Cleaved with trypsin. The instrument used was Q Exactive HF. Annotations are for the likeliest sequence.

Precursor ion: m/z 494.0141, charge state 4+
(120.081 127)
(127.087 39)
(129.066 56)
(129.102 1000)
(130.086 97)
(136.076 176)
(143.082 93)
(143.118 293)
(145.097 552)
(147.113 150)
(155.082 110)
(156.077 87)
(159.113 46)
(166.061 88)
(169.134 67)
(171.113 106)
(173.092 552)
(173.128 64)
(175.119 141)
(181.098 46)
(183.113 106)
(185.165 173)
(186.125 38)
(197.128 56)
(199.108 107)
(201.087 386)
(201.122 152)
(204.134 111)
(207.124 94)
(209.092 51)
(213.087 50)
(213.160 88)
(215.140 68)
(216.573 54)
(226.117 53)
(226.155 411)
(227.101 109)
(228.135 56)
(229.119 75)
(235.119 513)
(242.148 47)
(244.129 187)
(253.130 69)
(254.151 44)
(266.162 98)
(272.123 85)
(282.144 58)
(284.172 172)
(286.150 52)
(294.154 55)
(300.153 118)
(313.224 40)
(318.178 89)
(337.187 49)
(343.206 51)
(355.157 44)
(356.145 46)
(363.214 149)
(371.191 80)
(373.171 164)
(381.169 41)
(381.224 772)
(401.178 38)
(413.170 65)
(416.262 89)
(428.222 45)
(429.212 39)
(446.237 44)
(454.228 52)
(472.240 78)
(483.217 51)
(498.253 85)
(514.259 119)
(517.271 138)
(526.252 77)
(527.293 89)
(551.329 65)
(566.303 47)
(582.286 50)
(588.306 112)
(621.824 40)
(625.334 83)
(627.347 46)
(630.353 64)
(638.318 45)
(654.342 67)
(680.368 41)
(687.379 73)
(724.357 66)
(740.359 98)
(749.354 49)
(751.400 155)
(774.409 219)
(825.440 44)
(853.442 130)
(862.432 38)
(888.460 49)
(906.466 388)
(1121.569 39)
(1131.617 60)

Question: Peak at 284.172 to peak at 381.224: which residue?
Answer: For a gap of 97.052, the match is proline (P), with residue mass 97.053.

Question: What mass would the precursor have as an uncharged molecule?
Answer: Result 1972.027 Da; calc: (m/z − 1.00728) × 4.

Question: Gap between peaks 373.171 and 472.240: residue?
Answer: The spacing of 99.069 matches valine (V), whose residue mass is 99.068.

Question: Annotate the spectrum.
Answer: 147.113 = y1+ +K, 284.172 = y2+ +H, 381.224 = y3+ +P, 551.329 = y5+ +GI, 680.368 = y6+ +E, 906.466 = y8+ +PE, 1131.617 = y10+ +PK, 687.379 = y12++ +IE, 751.400 = y14++ +AG, 173.092 = b2+ +TA, 244.129 = b3+ +A, 373.171 = b4+ +E, 472.240 = b5+ +V, 129.102 = y1-H2O+, 130.086 = y1-NH3+, 266.162 = y2-H2O+, 363.214 = y3-H2O+, 888.460 = y8-H2O+, 621.824 = y11-H2O++, 155.082 = b2-H2O+, 226.117 = b3-H2O+, 355.157 = b4-H2O+, 454.228 = b5-H2O+, 582.286 = b7-H2O+, 145.097 = a2+, 228.135 = internal VAG, 242.148 = internal AGI, 272.123 = internal AAE, 282.144 = internal AEV-H2O, 300.153 = internal AEV, 356.145 = internal PEE, 371.191 = internal AAEV, 413.170 = internal PEEG, 526.252 = internal PEEGI, 638.318 = internal PKPEEG

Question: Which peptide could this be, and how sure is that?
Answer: TAAEVAGIEPKPEEGIPHK
ID confidence: high, 99%

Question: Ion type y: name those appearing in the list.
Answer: y1, y2, y3, y5, y6, y8, y10, y12 and y14.

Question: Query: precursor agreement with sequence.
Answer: From the calculated m/z, 494.0139, an error of +0.4 ppm follows.